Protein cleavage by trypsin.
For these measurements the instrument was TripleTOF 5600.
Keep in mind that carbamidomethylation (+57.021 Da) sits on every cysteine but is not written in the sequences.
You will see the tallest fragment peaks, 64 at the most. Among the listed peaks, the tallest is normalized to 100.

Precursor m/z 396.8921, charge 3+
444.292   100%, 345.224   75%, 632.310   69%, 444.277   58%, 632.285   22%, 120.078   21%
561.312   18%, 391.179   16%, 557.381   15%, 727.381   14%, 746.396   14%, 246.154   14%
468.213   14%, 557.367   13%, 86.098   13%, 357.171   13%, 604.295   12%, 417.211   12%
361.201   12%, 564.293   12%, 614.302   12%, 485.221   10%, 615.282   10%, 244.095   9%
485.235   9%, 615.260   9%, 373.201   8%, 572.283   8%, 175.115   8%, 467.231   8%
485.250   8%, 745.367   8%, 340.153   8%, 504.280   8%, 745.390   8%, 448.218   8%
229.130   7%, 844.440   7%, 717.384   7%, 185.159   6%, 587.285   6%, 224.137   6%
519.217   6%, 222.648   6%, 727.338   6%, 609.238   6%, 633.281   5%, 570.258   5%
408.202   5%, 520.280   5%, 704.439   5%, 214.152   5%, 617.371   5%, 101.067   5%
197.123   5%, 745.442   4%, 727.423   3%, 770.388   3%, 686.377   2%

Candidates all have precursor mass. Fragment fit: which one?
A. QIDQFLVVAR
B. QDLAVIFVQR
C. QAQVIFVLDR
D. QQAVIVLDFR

Final answer: A, QIDQFLVVAR. How many b and y ions match? 11 for A, 2 for B, 0 for C and 0 for D.

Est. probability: 99%
Identified fragments: {"y4": 444.292, "y3": 345.224, "b5": 632.310, "imm(F)": 120.078, "y5": 557.381, "b6-H2O": 727.381, "y2": 246.154, "b4-NH3": 468.213, "imm(L/I)": 86.098, "b3": 357.171, "b5-H2O": 614.302, "b5-NH3": 615.282, "b4": 485.235, "b4-H2O": 467.231, "b3-NH3": 340.153, "b6": 745.390, "y2-NH3": 229.130, "b7": 844.440, "b2-H2O": 224.137, "y4(2+)": 222.648, "y6": 704.439, "a2": 214.152}